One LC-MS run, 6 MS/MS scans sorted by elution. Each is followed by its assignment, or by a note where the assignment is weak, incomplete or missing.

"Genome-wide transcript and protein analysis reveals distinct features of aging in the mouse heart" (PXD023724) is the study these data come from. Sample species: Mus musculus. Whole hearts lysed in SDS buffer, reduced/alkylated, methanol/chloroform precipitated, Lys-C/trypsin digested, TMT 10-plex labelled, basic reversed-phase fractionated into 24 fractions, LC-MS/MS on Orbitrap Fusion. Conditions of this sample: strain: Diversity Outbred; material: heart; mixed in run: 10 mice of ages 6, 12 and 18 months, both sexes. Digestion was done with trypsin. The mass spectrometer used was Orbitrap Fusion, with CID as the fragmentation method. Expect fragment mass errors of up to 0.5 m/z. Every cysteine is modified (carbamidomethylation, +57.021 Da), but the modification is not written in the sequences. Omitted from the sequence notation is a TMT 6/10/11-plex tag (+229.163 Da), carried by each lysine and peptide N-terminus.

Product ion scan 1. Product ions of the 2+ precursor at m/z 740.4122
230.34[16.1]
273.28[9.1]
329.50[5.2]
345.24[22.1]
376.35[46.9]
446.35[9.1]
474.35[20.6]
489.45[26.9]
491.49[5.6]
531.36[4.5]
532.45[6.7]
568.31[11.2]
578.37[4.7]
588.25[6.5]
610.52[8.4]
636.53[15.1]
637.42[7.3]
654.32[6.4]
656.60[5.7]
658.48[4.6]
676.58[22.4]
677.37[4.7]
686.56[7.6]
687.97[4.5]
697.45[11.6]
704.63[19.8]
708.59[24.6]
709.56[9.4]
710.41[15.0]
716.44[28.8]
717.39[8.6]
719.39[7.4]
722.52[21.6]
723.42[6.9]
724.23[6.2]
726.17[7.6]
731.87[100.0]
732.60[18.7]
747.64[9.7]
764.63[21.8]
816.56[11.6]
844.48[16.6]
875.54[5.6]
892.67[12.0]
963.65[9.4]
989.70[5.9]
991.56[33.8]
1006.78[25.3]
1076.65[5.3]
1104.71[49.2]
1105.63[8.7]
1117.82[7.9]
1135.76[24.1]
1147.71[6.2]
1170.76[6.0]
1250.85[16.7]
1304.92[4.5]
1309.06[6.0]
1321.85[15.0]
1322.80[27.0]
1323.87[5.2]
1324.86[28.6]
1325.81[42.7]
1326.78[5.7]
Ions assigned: 376.35 [y1], 489.45 [y2], 636.53 [y3], 764.63 [y4], 892.67 [y5], 1006.78 [y6], 1135.76 [y7], 345.24 [b1], 474.35 [b2], 588.25 [b3], 716.44 [b4], 844.48 [b5], 991.56 [b6], 1104.71 [b7], 747.64 [y4-NH3], 875.54 [y5-NH3], 989.70 [y6-NH3], 1117.82 [y7-H2O], 446.35 [a2], 1076.65 [a7], 731.87 [precursor-H2O(2+)], 637.42 [y3 13C], 717.39 [b4 13C], 1105.63 [b7 13C]
Leading candidate: DENQQFLK
Conf.: 99%
Elemental formula: C60[13C]8H108N14[15N]2O20; Precursor mass error: -2.5 ppm; Observed mass: 1478.810 Da

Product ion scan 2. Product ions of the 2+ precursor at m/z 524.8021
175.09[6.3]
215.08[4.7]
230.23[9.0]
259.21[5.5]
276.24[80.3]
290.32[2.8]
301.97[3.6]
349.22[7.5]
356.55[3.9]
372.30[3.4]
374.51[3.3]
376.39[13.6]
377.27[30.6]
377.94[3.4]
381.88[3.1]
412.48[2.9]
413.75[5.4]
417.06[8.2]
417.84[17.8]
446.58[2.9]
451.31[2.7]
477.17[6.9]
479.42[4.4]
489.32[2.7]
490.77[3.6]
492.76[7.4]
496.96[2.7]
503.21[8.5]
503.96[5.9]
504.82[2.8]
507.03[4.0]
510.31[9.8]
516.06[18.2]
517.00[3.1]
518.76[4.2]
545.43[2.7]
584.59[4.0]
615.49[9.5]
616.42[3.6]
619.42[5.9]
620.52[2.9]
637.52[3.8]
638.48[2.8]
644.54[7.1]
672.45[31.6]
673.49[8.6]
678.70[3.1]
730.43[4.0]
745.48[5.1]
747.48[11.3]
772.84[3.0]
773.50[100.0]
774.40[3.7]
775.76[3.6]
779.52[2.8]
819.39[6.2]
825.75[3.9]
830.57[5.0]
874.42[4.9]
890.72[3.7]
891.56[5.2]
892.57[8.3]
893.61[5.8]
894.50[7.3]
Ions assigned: 175.09 [y1], 276.24 [y2], 672.45 [y6], 377.27 [b1], 545.43 [b3], 644.54 [b4], 773.50 [b5], 259.21 [y2-NH3], 349.22 [a1], 745.48 [a5], 516.06 [precursor-H2O(2+)], 673.49 [y6 13C], 774.40 [b5 13C]
Leading candidate: FPAVETR
Conf.: 40%
Observed mass: 1047.590 Da

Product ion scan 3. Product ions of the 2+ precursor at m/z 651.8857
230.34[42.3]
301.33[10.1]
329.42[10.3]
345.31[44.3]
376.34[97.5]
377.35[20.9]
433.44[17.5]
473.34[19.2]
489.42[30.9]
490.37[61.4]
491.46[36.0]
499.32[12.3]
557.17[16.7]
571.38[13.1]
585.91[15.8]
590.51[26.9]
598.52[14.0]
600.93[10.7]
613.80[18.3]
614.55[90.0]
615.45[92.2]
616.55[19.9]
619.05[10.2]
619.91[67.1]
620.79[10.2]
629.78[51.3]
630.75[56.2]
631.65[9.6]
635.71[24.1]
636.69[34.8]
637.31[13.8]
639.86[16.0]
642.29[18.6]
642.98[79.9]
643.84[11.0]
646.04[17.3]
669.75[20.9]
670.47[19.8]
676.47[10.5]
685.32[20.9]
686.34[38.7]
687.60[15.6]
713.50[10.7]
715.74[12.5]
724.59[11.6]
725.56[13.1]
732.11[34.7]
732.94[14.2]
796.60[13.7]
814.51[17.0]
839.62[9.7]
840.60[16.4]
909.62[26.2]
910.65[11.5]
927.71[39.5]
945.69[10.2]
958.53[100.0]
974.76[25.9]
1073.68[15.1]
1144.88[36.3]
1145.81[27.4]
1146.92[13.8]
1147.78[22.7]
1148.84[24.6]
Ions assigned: no assignments
Leading candidate: not identified
Observed mass: 1301.757 Da

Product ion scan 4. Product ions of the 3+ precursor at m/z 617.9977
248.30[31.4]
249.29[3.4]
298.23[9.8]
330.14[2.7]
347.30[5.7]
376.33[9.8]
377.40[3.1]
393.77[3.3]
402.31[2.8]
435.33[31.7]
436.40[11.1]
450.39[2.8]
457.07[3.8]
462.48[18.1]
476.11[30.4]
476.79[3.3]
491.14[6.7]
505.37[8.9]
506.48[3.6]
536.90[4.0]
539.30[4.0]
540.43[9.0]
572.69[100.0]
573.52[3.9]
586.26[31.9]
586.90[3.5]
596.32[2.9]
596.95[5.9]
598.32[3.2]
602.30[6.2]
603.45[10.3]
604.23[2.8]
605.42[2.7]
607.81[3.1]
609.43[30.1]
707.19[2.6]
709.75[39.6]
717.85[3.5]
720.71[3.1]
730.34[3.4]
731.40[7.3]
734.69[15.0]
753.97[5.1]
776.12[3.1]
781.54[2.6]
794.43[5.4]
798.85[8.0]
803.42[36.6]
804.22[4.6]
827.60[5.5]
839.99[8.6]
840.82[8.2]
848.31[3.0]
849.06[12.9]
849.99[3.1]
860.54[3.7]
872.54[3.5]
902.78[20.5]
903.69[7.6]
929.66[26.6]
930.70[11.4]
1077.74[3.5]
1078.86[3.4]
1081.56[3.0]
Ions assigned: no assignments
Leading candidate: no reliable match
Observed mass: 1850.971 Da

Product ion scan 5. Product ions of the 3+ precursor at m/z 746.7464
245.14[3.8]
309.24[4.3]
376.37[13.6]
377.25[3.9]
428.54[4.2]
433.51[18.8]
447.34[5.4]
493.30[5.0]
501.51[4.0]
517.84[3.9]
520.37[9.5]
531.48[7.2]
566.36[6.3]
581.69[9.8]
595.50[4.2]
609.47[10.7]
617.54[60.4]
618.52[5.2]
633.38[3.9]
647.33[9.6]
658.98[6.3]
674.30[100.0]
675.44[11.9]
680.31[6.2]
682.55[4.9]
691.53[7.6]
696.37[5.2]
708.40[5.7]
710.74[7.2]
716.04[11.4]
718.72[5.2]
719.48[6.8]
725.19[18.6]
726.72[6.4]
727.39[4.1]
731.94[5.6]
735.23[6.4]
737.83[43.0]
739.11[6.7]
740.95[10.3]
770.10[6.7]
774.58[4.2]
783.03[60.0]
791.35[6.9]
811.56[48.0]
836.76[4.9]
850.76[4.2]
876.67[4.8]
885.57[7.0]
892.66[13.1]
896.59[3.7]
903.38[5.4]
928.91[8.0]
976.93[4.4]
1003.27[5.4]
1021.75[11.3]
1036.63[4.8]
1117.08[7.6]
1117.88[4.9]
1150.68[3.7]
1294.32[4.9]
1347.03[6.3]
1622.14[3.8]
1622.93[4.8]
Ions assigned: 376.37 [y1], 433.51 [y2], 520.37 [y3], 617.54 [y4], 892.66 [y7], 1021.75 [y8], 609.47 [b8(2+)], 1347.03 [b9], 783.03 [b11(2+)], 1622.14 [b12], 811.56 [b12(2+)], 674.30 [b9(2+) or y5], 740.95 [precursor-H2O(3+)], 377.25 [y1 13C], 618.52 [y4 13C]
Leading candidate: RELFSNLQEFAGPSGK
Conf.: 99%
Elemental formula: C95[13C]8H162N24[15N]2O29; Precursor mass error: -1.6 ppm; Observed mass: 2237.217 Da

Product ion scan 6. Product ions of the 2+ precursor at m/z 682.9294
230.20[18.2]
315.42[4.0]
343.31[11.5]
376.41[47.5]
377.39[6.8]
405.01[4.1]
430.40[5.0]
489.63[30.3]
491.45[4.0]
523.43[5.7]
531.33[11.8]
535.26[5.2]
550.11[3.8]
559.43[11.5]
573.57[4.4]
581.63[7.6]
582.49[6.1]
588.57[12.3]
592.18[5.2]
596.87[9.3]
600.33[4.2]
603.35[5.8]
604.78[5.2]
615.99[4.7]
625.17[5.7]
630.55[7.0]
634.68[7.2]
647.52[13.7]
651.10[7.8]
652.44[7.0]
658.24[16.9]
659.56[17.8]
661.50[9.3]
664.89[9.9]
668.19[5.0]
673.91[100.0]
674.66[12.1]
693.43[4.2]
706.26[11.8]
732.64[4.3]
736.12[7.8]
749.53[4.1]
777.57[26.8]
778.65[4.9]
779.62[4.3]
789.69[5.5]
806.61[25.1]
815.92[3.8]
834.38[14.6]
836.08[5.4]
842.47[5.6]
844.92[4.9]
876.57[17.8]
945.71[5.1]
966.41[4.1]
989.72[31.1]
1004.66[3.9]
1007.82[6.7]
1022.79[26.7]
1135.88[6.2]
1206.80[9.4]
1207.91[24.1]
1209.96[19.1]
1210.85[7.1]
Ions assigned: 376.41 [y1], 489.63 [y2], 588.57 [y3], 659.56 [y4], 806.61 [y5], 1022.79 [y7], 343.31 [b1], 430.40 [b2], 559.43 [b3], 777.57 [b5], 876.57 [b6], 989.72 [b7], 789.69 [y5-NH3], 1004.66 [y7-H2O], 315.42 [a1], 531.33 [a3], 749.53 [a5], 673.91 [precursor-H2O(2+)], 377.39 [y1 13C], 778.65 [b5 13C]
Leading candidate: LSEFAVLK
Conf.: 99%
Elemental formula: C59[13C]8H111N11[15N]2O16; Precursor mass error: -2.8 ppm; Observed mass: 1363.844 Da